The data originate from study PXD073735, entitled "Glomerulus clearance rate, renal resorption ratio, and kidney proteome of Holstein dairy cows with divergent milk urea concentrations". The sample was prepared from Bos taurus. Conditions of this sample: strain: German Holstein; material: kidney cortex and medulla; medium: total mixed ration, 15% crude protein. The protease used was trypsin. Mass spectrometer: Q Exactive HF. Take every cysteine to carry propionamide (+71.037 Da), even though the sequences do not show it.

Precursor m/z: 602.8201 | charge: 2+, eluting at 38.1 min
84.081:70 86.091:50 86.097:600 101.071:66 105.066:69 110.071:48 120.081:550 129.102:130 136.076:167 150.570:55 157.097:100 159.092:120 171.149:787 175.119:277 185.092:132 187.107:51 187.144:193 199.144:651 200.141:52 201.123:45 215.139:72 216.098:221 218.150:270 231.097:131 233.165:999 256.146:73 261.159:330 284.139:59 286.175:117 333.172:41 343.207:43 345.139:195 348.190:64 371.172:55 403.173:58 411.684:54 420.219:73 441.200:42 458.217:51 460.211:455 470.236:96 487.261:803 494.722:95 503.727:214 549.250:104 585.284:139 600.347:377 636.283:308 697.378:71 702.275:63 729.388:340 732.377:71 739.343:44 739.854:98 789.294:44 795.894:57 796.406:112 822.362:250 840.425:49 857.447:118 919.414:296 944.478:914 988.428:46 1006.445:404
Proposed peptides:
1. FISQELPSQR (0.99)
Modifications: none; Calculated mass: 1203.6248 Da; Error: +0.7 ppm; Intensity explained: 50%; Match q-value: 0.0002; Organism: Bos taurus; Order not fixed by the main ion series: F1-I2, P7-Q9
Labelled peaks: immonium L/I = 86.097 | immonium Q = 101.071 | immonium F = 120.081 | int(PS-CO) = 157.097 | y1 = 175.119 | int(PS) = 185.092 | int(IS) = 201.123 | int(SQ) = 216.098 | a2 = 233.165 | b2 = 261.159 | int(SQE) = 345.139 | b3 = 348.190 | y7-H2O^2+ = 420.219 | y4-NH3 = 470.236 | y4 = 487.261 | y5 = 600.347 | y6 = 729.388 | y7-NH3 = 840.425 | y7 = 857.447 | y8 = 944.478
Probably mixed in: VVSPWSSEDAK/2 at m/z 602.80, with b2 = 199.144 | y2 = 218.150 | b3 = 286.175 | y5 = 549.250 | y6 = 636.283 | y7 = 822.362 | y8 = 919.414 | y9 = 1006.445